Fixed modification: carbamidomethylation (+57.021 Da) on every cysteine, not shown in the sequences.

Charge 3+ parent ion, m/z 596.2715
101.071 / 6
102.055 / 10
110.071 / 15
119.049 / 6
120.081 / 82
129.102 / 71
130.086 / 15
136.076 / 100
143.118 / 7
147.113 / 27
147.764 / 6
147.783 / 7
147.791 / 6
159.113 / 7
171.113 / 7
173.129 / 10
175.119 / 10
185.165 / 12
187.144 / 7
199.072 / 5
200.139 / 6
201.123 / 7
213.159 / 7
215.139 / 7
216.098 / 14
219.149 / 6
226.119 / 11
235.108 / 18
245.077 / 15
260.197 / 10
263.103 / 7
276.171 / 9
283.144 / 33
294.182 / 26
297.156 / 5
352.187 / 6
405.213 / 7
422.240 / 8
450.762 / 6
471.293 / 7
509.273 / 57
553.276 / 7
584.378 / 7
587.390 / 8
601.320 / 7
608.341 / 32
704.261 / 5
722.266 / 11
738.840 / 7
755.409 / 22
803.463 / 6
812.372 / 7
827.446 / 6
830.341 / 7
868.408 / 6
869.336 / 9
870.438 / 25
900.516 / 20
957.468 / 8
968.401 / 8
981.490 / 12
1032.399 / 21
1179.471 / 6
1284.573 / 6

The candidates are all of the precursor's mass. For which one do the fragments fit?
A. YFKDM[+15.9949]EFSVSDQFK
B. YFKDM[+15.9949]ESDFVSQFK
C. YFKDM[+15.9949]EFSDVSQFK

It is B, YFKDM[+15.9949]ESDFVSQFK.

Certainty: 99%
Peaks accounted for: {"y1": 147.113, "y2": 294.182, "y3": 422.240, "y4": 509.273, "y5": 608.341, "y6": 755.409, "y7": 870.438, "y8": 957.468, "y12²⁺": 738.840, "y13²⁺": 812.372, "b6": 830.341, "b8": 1032.399, "b9": 1179.471, "y1-H2O": 129.102, "y1-NH3": 130.086, "y2-H2O": 276.171, "y3-NH3": 405.213, "y11-CH4SO": 1284.573, "b8-CH4SO": 968.401, "a2": 283.144, "int SQ": 216.098, "int DF-CO": 235.108, "int DF": 263.103, "Q immonium": 101.071, "E immonium": 102.055, "F immonium": 120.081, "Y immonium": 136.076}